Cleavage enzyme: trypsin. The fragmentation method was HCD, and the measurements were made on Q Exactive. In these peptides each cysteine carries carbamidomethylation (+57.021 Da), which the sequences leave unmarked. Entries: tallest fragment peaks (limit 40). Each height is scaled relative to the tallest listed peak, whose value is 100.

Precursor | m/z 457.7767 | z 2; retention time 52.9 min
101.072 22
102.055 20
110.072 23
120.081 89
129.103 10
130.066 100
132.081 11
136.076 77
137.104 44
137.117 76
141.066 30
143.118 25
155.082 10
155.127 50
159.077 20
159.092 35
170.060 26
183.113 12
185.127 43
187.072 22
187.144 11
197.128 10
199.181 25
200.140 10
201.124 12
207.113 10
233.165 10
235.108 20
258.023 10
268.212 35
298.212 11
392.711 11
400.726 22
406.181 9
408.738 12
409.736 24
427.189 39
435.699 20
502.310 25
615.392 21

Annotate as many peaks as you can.
y1+ 155.127, y2+ 268.212, y4+ 502.310, y5+ 615.392, b2+ 187.072, y1-H2O+ 137.117, a2+ 159.077, int(LIA) 298.212, Imm-Y 136.076

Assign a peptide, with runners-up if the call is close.
#1 ADLIAYLK[+8.0142]: 99%